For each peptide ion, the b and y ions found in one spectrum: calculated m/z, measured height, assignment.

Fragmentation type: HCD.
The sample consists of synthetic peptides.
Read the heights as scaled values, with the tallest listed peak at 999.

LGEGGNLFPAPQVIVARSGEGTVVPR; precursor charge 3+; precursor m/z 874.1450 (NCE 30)
171.113	10	b2
272.172	10	y2
528.241	30	b6
614.344	10	y12++
628.378	20	y6
641.325	30	b7
788.394	30	b8
832.976	70	y16++
868.494	40	y17++
917.021	999	y18++
990.555	370	y19++
1047.097	80	y20++
1104.118	30	y21++
1132.629	20	y22++
1161.140	30	y23++

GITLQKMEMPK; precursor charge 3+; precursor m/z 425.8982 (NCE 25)
147.113	20	y1
171.113	130	b2
244.166	130	y2
272.160	20	b3
375.206	40	y3
446.225	90	y7++
502.767	150	y8++
504.249	30	y4
553.291	999	y9++
635.289	70	y5
763.384	100	y6
891.443	100	y7

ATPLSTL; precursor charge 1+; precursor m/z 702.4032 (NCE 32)
233.150	60	y2
270.145	80	b3
320.182	70	y3
383.229	140	b4
470.261	30	b5
530.318	999	y5

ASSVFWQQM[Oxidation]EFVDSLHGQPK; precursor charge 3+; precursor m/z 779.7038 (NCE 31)
147.113	276	y1
159.076	207	b2
244.166	999	y2
246.108	207	b3
283.656	69	y5++
340.198	80	y6++
345.177	218	b4
372.224	80	y3
383.714	80	y7++
429.246	517	y4
441.227	80	y8++
490.762	69	y9++
492.245	103	b5
564.296	138	y10++
566.305	586	y5
628.817	80	y11++
678.325	103	b6
679.389	115	y6
702.335	172	y12++
766.421	494	y7
830.393	195	y14++
881.448	896	y8
923.433	379	y15++
980.516	528	y9
996.967	253	y16++
1127.584	413	y10
1133.533	57	y19++
1256.627	310	y11
1403.662	218	y12
1531.721	103	y13

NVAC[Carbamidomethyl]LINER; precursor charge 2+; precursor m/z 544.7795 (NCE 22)
175.119	20	y1
214.119	559	b2
285.156	160	b3
304.162	20	y2
402.705	20	y6++
418.204	120	y3
438.224	100	y7++
445.186	50	b4
487.758	40	y8++
531.289	140	y4
558.270	50	b5
644.373	130	y5
671.354	40	b6
804.403	330	y6
875.440	999	y7

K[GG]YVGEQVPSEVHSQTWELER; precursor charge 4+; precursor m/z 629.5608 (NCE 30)
136.074	20	Imm-Y
175.119	30	y1
346.174	40	b5++
406.208	30	b2
410.203	60	b6++
417.246	30	y3
505.277	70	b3
533.258	240	y13+++
546.288	40	y4
562.298	40	b4
593.286	80	y9++
642.820	40	y10++
691.341	130	b5
707.341	30	y11++
732.367	30	y5
750.857	120	y12++
799.384	999	y13++
819.400	390	b6
833.415	50	y6
848.918	50	y14++
918.468	70	b7
961.474	40	y7
1048.506	120	y8
1185.565	90	y9
1284.633	10	y10